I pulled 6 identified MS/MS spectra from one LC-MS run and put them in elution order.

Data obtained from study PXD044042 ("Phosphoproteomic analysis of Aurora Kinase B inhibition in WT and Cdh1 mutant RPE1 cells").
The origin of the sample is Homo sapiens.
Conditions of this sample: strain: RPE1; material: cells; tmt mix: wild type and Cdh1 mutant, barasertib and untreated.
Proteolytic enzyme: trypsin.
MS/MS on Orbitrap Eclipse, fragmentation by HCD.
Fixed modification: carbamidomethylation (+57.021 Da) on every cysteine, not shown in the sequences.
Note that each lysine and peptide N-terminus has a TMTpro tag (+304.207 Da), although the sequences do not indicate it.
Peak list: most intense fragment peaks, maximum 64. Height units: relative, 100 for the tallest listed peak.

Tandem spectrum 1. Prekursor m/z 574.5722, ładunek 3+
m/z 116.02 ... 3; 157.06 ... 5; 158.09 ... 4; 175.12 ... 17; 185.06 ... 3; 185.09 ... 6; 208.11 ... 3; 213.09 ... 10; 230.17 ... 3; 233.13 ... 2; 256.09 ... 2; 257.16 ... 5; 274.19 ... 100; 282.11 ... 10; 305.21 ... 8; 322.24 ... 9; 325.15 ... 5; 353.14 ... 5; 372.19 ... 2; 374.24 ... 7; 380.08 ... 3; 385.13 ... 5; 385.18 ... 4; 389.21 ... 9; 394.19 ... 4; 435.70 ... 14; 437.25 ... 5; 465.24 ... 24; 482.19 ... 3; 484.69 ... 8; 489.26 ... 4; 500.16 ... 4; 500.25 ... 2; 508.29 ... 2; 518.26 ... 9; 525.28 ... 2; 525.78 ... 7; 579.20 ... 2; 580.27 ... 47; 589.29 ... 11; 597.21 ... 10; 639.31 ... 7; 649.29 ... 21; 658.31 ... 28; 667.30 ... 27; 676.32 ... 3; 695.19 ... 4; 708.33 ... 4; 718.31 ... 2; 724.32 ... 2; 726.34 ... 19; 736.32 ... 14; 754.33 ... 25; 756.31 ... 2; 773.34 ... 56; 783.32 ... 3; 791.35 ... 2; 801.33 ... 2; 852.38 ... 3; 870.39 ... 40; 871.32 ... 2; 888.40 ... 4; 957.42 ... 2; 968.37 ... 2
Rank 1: CDSSPDS[Phospho]AEDVR
Match confidence: 99%
Explained intensity: 80%
Identified fragments:
m/z 116.02 ... 3 "none"; 157.06 ... 5 "none"; 158.09 ... 4 "y1-17"; 175.12 ... 17 "y1"; 185.06 ... 3 "none"; 185.09 ... 6 "int(SP)"; 208.11 ... 3 "none"; 213.09 ... 10 "int(PD)"; 230.17 ... 3 "none"; 233.13 ... 2 "none"; 256.09 ... 2 "none"; 257.16 ... 5 "y2-17"; 274.19 ... 100 "y2"; 282.11 ... 10 "none"; 305.21 ... 8 "intact tag"; 322.24 ... 9 "none"; 325.15 ... 5 "none"; 353.14 ... 5 "none"; 372.19 ... 2 "y3-17"; 374.24 ... 7 "none"; 380.08 ... 3 "int(PDS[Phospho])"; 385.13 ... 5 "none"; 385.18 ... 4 "none"; 389.21 ... 9 "y3"; 394.19 ... 4 "none"; 435.70 ... 14 "y8-98(2+)"; 437.25 ... 5 "a1"; 465.24 ... 24 "b1"; 482.19 ... 3 "none"; 484.69 ... 8 "y8(2+)"; 489.26 ... 4 "none"; 500.16 ... 4 "none"; 500.25 ... 2 "y4-18"; 508.29 ... 2 "none"; 518.26 ... 9 "y4"; 525.28 ... 2 "none"; 525.78 ... 7 "none"; 579.20 ... 2 "none"; 580.27 ... 47 "b2"; 589.29 ... 11 "y5"; 597.21 ... 10 "none"; 639.31 ... 7 "a3"; 649.29 ... 21 "b3-18"; 658.31 ... 28 "y6-98"; 667.30 ... 27 "b3"; 676.32 ... 3 "none"; 695.19 ... 4 "int(PDS[Phospho]AED)"; 708.33 ... 4 "none"; 718.31 ... 2 "none"; 724.32 ... 2 "none"; 726.34 ... 19 "a4"; 736.32 ... 14 "b4-18"; 754.33 ... 25 "b4"; 756.31 ... 2 "none"; 773.34 ... 56 "y7-98"; 783.32 ... 3 "none"; 791.35 ... 2 "none"; 801.33 ... 2 "none"; 852.38 ... 3 "none"; 870.39 ... 40 "y8-98"; 871.32 ... 2 "y7"; 888.40 ... 4 "none"; 957.42 ... 2 "y9-98"; 968.37 ... 2 "y8"

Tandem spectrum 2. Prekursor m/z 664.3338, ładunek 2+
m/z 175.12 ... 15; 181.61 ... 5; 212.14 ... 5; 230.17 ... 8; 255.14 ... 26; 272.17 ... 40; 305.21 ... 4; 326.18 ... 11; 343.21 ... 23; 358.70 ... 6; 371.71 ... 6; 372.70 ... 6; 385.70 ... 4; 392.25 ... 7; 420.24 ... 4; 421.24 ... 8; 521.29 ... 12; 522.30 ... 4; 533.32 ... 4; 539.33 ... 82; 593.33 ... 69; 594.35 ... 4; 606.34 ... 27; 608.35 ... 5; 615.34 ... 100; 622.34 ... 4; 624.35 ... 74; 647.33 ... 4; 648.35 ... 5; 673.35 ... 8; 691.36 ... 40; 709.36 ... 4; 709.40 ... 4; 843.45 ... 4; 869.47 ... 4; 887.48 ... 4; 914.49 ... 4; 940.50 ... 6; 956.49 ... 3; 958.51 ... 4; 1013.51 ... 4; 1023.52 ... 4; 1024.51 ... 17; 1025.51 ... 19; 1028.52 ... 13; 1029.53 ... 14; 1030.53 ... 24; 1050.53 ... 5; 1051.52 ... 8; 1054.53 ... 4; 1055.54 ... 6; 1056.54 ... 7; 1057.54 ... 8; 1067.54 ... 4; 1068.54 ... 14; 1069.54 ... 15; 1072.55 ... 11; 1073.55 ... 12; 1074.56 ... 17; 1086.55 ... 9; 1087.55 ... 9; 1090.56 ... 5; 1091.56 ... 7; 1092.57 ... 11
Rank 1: SETS[Phospho]PVAPR
Match confidence: 99%
Explained intensity: 42%
Identified fragments:
m/z 175.12 ... 15 "y1"; 181.61 ... 5 "none"; 212.14 ... 5 "none"; 230.17 ... 8 "none"; 255.14 ... 26 "y2-17"; 272.17 ... 40 "y2"; 305.21 ... 4 "intact tag"; 326.18 ... 11 "y3-17"; 343.21 ... 23 "y3"; 358.70 ... 6 "none"; 371.71 ... 6 "none"; 372.70 ... 6 "none"; 385.70 ... 4 "none"; 392.25 ... 7 "b1"; 420.24 ... 4 "none"; 421.24 ... 8 "none"; 521.29 ... 12 "b2"; 522.30 ... 4 "y5-17"; 533.32 ... 4 "none"; 539.33 ... 82 "y5"; 593.33 ... 69 "none"; 594.35 ... 4 "none"; 606.34 ... 27 "none"; 608.35 ... 5 "y6-98"; 615.34 ... 100 "p-98(2+)"; 622.34 ... 4 "b3"; 624.35 ... 74 "none"; 647.33 ... 4 "none"; 648.35 ... 5 "none"; 673.35 ... 8 "none"; 691.36 ... 40 "b4-98"; 709.36 ... 4 "none"; 709.40 ... 4 "y7-98"; 843.45 ... 4 "none"; 869.47 ... 4 "none"; 887.48 ... 4 "b6-98"; 914.49 ... 4 "none"; 940.50 ... 6 "none"; 956.49 ... 3 "none"; 958.51 ... 4 "b7-98"; 1013.51 ... 4 "none"; 1023.52 ... 4 "none"; 1024.51 ... 17 "none"; 1025.51 ... 19 "none"; 1028.52 ... 13 "none"; 1029.53 ... 14 "none"; 1030.53 ... 24 "none"; 1050.53 ... 5 "none"; 1051.52 ... 8 "none"; 1054.53 ... 4 "none"; 1055.54 ... 6 "none"; 1056.54 ... 7 "none"; 1057.54 ... 8 "none"; 1067.54 ... 4 "none"; 1068.54 ... 14 "none"; 1069.54 ... 15 "none"; 1072.55 ... 11 "none"; 1073.55 ... 12 "none"; 1074.56 ... 17 "none"; 1086.55 ... 9 "none"; 1087.55 ... 9 "none"; 1090.56 ... 5 "none"; 1091.56 ... 7 "none"; 1092.57 ... 11 "none"

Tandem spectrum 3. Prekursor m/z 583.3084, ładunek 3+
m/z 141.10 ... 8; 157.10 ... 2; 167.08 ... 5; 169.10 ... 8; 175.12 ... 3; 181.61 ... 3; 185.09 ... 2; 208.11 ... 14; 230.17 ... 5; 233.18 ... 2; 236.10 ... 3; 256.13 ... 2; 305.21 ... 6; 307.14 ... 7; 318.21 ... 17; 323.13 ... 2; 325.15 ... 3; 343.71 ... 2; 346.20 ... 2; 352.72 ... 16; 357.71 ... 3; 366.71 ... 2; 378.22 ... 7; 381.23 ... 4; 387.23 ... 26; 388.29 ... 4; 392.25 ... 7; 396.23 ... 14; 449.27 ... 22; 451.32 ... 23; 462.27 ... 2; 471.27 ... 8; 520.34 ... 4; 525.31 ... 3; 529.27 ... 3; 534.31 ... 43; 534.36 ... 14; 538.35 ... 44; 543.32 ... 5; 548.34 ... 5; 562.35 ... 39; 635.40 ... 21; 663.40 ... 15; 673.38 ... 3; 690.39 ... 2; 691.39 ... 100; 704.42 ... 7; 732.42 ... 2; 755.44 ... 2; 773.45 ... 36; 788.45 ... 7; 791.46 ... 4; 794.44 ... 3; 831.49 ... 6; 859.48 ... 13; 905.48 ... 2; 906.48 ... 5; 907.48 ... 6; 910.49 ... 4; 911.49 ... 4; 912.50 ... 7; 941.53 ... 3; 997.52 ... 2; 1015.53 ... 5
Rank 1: SGLEPASS[Phospho]PSK
Match confidence: 98%
Explained intensity: 64%
Identified fragments:
m/z 141.10 ... 8 "int(PA-28)"; 157.10 ... 2 "int(PS-28)"; 167.08 ... 5 "int(PS-18)"; 169.10 ... 8 "int(PA)"; 175.12 ... 3 "none"; 181.61 ... 3 "none"; 185.09 ... 2 "int(PS)"; 208.11 ... 14 "none"; 230.17 ... 5 "none"; 233.18 ... 2 "none"; 236.10 ... 3 "none"; 256.13 ... 2 "int(PAS)"; 305.21 ... 6 "intact tag"; 307.14 ... 7 "none"; 318.21 ... 17 "y3(2+)"; 323.13 ... 2 "none"; 325.15 ... 3 "none"; 343.71 ... 2 "none"; 346.20 ... 2 "none"; 352.72 ... 16 "y4-98(2+)"; 357.71 ... 3 "none"; 366.71 ... 2 "none"; 378.22 ... 7 "none"; 381.23 ... 4 "none"; 387.23 ... 26 "none"; 388.29 ... 4 "none"; 392.25 ... 7 "b1"; 396.23 ... 14 "y5-98(2+)"; 449.27 ... 22 "b2"; 451.32 ... 23 "y1"; 462.27 ... 2 "none"; 471.27 ... 8 "none"; 520.34 ... 4 "y2-18"; 525.31 ... 3 "none"; 529.27 ... 3 "y7(2+)"; 534.31 ... 43 "none"; 534.36 ... 14 "a3"; 538.35 ... 44 "y2"; 543.32 ... 5 "none"; 548.34 ... 5 "none"; 562.35 ... 39 "b3"; 635.40 ... 21 "y3"; 663.40 ... 15 "a4"; 673.38 ... 3 "b4-18"; 690.39 ... 2 "none"; 691.39 ... 100 "b4"; 704.42 ... 7 "y4-98"; 732.42 ... 2 "none"; 755.44 ... 2 "none"; 773.45 ... 36 "none"; 788.45 ... 7 "b5"; 791.46 ... 4 "y5-98"; 794.44 ... 3 "none"; 831.49 ... 6 "a6"; 859.48 ... 13 "b6"; 905.48 ... 2 "none"; 906.48 ... 5 "none"; 907.48 ... 6 "none"; 910.49 ... 4 "none"; 911.49 ... 4 "none"; 912.50 ... 7 "none"; 941.53 ... 3 "none"; 997.52 ... 2 "none"; 1015.53 ... 5 "b8-98"

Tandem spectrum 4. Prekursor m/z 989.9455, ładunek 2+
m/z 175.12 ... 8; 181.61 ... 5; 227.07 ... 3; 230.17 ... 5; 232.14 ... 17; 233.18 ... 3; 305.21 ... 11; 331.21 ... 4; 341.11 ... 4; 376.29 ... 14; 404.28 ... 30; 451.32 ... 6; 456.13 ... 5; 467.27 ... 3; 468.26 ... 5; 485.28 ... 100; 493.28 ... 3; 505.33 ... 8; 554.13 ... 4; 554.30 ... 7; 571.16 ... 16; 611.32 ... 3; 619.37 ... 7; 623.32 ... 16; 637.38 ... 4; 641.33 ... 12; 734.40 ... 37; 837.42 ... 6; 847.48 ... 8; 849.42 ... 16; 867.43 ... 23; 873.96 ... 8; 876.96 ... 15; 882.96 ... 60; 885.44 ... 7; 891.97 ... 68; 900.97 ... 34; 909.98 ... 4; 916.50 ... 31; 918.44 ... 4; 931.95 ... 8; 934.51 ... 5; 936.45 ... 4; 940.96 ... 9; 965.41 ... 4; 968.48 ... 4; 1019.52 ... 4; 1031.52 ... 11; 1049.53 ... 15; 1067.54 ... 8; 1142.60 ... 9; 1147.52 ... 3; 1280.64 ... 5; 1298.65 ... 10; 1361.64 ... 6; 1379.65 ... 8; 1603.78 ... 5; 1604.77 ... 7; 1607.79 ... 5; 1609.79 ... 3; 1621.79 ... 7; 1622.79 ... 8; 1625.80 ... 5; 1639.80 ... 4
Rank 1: VTNDIS[Phospho]PESS[Phospho]PGVGR
Match confidence: 98%
Explained intensity: 45%
Identified fragments:
m/z 175.12 ... 8 "y1"; 181.61 ... 5 "none"; 227.07 ... 3 "none"; 230.17 ... 5 "none"; 232.14 ... 17 "y2"; 233.18 ... 3 "none"; 305.21 ... 11 "intact tag"; 331.21 ... 4 "y3"; 341.11 ... 4 "none"; 376.29 ... 14 "a1"; 404.28 ... 30 "b1"; 451.32 ... 6 "none"; 456.13 ... 5 "none"; 467.27 ... 3 "none"; 468.26 ... 5 "y5-17"; 485.28 ... 100 "y5"; 493.28 ... 3 "none"; 505.33 ... 8 "b2"; 554.13 ... 4 "none"; 554.30 ... 7 "y6-98"; 571.16 ... 16 "none"; 611.32 ... 3 "none"; 619.37 ... 7 "b3"; 623.32 ... 16 "none"; 637.38 ... 4 "none"; 641.33 ... 12 "y7-98"; 734.40 ... 37 "b4"; 837.42 ... 6 "none"; 847.48 ... 8 "b5"; 849.42 ... 16 "none"; 867.43 ... 23 "y9-98"; 873.96 ... 8 "none"; 876.96 ... 15 "none"; 882.96 ... 60 "none"; 885.44 ... 7 "none"; 891.97 ... 68 "none"; 900.97 ... 34 "none"; 909.98 ... 4 "none"; 916.50 ... 31 "b6-98"; 918.44 ... 4 "none"; 931.95 ... 8 "none"; 934.51 ... 5 "none"; 936.45 ... 4 "none"; 940.96 ... 9 "p-98(2+)"; 965.41 ... 4 "y9"; 968.48 ... 4 "none"; 1019.52 ... 4 "none"; 1031.52 ... 11 "none"; 1049.53 ... 15 "none"; 1067.54 ... 8 "none"; 1142.60 ... 9 "b8-98"; 1147.52 ... 3 "y11-98"; 1280.64 ... 5 "none"; 1298.65 ... 10 "none"; 1361.64 ... 6 "none"; 1379.65 ... 8 "none"; 1603.78 ... 5 "none"; 1604.77 ... 7 "none"; 1607.79 ... 5 "none"; 1609.79 ... 3 "none"; 1621.79 ... 7 "none"; 1622.79 ... 8 "none"; 1625.80 ... 5 "none"; 1639.80 ... 4 "none"

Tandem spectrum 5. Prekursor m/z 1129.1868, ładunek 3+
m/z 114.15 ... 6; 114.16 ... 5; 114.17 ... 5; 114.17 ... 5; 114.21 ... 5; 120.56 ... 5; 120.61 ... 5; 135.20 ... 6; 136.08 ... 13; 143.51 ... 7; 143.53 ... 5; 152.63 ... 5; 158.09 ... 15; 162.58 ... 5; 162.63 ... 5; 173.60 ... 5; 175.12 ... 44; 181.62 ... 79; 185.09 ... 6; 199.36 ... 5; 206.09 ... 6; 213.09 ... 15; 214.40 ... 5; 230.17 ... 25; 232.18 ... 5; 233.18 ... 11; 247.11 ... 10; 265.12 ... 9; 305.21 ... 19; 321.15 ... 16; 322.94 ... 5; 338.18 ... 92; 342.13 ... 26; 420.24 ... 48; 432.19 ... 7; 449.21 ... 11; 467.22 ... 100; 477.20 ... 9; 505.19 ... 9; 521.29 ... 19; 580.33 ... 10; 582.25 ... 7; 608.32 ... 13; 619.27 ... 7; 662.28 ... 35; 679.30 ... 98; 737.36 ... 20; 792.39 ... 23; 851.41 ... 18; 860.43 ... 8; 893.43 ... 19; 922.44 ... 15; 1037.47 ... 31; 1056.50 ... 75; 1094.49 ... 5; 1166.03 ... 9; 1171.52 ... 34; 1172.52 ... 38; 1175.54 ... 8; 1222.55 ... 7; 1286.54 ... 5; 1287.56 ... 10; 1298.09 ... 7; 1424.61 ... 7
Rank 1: DTSENADGQSDENKDDYTIPDEYR
Match confidence: 99%
Explained intensity: 77%
Identified fragments:
m/z 114.15 ... 6 "none"; 114.16 ... 5 "none"; 114.17 ... 5 "none"; 114.17 ... 5 "none"; 114.21 ... 5 "none"; 120.56 ... 5 "none"; 120.61 ... 5 "none"; 135.20 ... 6 "none"; 136.08 ... 13 "imm. Y"; 143.51 ... 7 "none"; 143.53 ... 5 "none"; 152.63 ... 5 "none"; 158.09 ... 15 "y1-17"; 162.58 ... 5 "none"; 162.63 ... 5 "none"; 173.60 ... 5 "none"; 175.12 ... 44 "y1"; 181.62 ... 79 "none"; 185.09 ... 6 "int(PD-28)"; 199.36 ... 5 "none"; 206.09 ... 6 "none"; 213.09 ... 15 "int(PD)"; 214.40 ... 5 "none"; 230.17 ... 25 "none"; 232.18 ... 5 "none"; 233.18 ... 11 "none"; 247.11 ... 10 "int(YT-18)"; 265.12 ... 9 "int(YT)"; 305.21 ... 19 "intact tag"; 321.15 ... 16 "y2-17"; 322.94 ... 5 "none"; 338.18 ... 92 "y2"; 342.13 ... 26 "int(PDE)"; 420.24 ... 48 "b1"; 432.19 ... 7 "none"; 449.21 ... 11 "y3-18"; 467.22 ... 100 "y3"; 477.20 ... 9 "none"; 505.19 ... 9 "int(PDEY)"; 521.29 ... 19 "b2"; 580.33 ... 10 "a3"; 582.25 ... 7 "y4"; 608.32 ... 13 "b3"; 619.27 ... 7 "none"; 662.28 ... 35 "y5-17"; 679.30 ... 98 "y5"; 737.36 ... 20 "b4"; 792.39 ... 23 "y6"; 851.41 ... 18 "b5"; 860.43 ... 8 "none"; 893.43 ... 19 "y7"; 922.44 ... 15 "b6"; 1037.47 ... 31 "b7"; 1056.50 ... 75 "y8"; 1094.49 ... 5 "b8"; 1166.03 ... 9 "y17-18(2+)"; 1171.52 ... 34 "y9"; 1172.52 ... 38 "y9+i"; 1175.54 ... 8 "none"; 1222.55 ... 7 "b9"; 1286.54 ... 5 "y10"; 1287.56 ... 10 "none"; 1298.09 ... 7 "none"; 1424.61 ... 7 "b11"

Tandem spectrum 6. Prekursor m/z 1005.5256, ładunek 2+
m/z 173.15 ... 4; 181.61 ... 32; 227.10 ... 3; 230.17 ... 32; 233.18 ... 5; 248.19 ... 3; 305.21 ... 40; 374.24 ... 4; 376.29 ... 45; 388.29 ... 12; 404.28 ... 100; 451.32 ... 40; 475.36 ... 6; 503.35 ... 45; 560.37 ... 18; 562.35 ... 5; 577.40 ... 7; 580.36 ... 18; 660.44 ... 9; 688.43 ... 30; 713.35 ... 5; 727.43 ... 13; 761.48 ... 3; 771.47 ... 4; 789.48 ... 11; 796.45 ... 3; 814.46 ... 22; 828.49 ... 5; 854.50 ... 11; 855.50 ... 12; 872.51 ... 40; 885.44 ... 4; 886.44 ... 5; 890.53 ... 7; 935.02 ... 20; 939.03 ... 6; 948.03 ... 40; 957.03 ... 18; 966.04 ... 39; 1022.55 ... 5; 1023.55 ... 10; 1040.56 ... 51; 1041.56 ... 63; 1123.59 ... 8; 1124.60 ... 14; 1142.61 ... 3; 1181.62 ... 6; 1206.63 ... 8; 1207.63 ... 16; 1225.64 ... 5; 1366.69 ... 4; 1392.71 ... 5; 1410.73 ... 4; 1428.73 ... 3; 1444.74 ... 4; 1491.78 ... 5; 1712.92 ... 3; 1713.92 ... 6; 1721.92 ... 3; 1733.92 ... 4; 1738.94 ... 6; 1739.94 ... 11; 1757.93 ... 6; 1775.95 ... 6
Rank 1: VVGQTT[Phospho]PESFEK
Match confidence: 99%
Explained intensity: 59%
Identified fragments:
m/z 173.15 ... 4 "none"; 181.61 ... 32 "none"; 227.10 ... 3 "int(PE)"; 230.17 ... 32 "none"; 233.18 ... 5 "none"; 248.19 ... 3 "none"; 305.21 ... 40 "intact tag"; 374.24 ... 4 "none"; 376.29 ... 45 "a1"; 388.29 ... 12 "none"; 404.28 ... 100 "b1"; 451.32 ... 40 "y1"; 475.36 ... 6 "a2"; 503.35 ... 45 "b2"; 560.37 ... 18 "b3"; 562.35 ... 5 "y2-18"; 577.40 ... 7 "none"; 580.36 ... 18 "y2"; 660.44 ... 9 "a4"; 688.43 ... 30 "b4"; 713.35 ... 5 "none"; 727.43 ... 13 "y3"; 761.48 ... 3 "a5"; 771.47 ... 4 "b5-18"; 789.48 ... 11 "b5"; 796.45 ... 3 "y4-18"; 814.46 ... 22 "y4"; 828.49 ... 5 "none"; 854.50 ... 11 "none"; 855.50 ... 12 "none"; 872.51 ... 40 "b6-98"; 885.44 ... 4 "none"; 886.44 ... 5 "none"; 890.53 ... 7 "none"; 935.02 ... 20 "none"; 939.03 ... 6 "none"; 948.03 ... 40 "none"; 957.03 ... 18 "none"; 966.04 ... 39 "none"; 1022.55 ... 5 "y6-18"; 1023.55 ... 10 "none"; 1040.56 ... 51 "y6"; 1041.56 ... 63 "y6+i"; 1123.59 ... 8 "y7-98"; 1124.60 ... 14 "none"; 1142.61 ... 3 "none"; 1181.62 ... 6 "none"; 1206.63 ... 8 "none"; 1207.63 ... 16 "none"; 1225.64 ... 5 "none"; 1366.69 ... 4 "none"; 1392.71 ... 5 "none"; 1410.73 ... 4 "none"; 1428.73 ... 3 "none"; 1444.74 ... 4 "none"; 1491.78 ... 5 "none"; 1712.92 ... 3 "none"; 1713.92 ... 6 "none"; 1721.92 ... 3 "none"; 1733.92 ... 4 "none"; 1738.94 ... 6 "none"; 1739.94 ... 11 "none"; 1757.93 ... 6 "none"; 1775.95 ... 6 "none"